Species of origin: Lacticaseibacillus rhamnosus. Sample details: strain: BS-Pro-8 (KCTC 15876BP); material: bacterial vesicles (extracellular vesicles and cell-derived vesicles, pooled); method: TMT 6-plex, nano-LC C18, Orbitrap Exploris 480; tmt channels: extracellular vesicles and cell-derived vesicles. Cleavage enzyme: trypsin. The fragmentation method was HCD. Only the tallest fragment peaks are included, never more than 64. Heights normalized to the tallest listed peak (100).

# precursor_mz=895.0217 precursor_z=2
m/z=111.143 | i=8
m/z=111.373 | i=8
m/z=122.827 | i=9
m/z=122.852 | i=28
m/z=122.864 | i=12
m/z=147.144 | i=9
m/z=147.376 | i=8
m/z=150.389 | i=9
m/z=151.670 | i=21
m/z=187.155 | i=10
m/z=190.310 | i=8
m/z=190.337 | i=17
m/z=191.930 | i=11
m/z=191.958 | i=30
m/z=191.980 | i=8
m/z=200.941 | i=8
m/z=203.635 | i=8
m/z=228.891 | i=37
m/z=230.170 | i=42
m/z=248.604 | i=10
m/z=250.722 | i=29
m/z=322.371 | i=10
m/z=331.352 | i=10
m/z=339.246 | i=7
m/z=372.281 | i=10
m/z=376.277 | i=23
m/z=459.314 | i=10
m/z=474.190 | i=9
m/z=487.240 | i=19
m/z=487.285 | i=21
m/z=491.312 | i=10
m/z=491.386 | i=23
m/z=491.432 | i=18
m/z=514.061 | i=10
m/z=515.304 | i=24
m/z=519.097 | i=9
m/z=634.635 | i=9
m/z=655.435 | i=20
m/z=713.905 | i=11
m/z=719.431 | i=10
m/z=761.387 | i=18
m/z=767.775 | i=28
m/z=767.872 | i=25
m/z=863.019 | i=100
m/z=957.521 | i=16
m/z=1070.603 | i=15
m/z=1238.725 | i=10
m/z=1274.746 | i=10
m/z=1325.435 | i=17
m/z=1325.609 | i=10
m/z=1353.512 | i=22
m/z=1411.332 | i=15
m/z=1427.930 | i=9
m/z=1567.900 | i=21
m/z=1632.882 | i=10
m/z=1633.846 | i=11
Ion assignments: 376.277 y1 +K(tmt); 719.431 y4 +PVM(ox); 1274.746 y11; 515.304 b3 +(tmt)-GID; 957.521 b9; 1070.603 b10 +L; 459.314 y2-CH4SO; 655.435 y4-CH4SO; 372.281 a2; 863.019 p-CH4SO^2; 230.170 tag ion
Interpretation: (tmt)-GIDGAASGVLPVM(ox)K(tmt)
Estimated probability: 90%
PTMs: a TMT 6/10/11-plex tag on the N-terminus, oxidation on M13 and a TMT 6/10/11-plex tag on K14
Elemental formula: C73[13C]8H139N17[15N]2O23S
Theoretical neutral mass: 1788.0221 Da
Error: +3.8 ppm
Explained intensity: 30%
Bonds covered: 4 of 13
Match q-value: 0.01
Observed mass: 1788.029 Da
Order not shown by the fragments: G1-D3, G4-V9, P11-M13